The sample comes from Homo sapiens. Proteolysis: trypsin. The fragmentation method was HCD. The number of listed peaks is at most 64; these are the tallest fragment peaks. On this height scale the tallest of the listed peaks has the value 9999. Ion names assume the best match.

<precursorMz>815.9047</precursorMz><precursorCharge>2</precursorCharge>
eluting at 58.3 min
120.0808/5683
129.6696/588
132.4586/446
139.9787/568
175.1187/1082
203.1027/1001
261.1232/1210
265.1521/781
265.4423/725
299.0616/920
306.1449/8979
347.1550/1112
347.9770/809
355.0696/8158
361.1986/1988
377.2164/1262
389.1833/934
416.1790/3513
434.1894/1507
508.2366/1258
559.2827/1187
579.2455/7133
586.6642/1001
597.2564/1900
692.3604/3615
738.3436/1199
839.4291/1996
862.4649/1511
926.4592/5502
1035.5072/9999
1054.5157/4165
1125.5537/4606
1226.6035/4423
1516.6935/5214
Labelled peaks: 1035.5072: b10-NH3; 306.1449: b3; 120.0808: immonium F; 926.4592: y7; 1125.5537: y9; 1226.6035: y10; 1054.5157: y8; 692.3604: y5; 839.4291: y6; 361.1986: y2; 862.4649: y7-CH4SO; 508.2366: y3; 559.2827: b6-H2O; 175.1187: y1
Call: TGFVTAQSFIAM(ox)WR
ID confidence: 0.99
PTMs: oxidation on M12; Calculated monoisotopic mass: 1629.7973 Da; Mass error: -1.5 ppm; Measured neutral mass: 1629.795 Da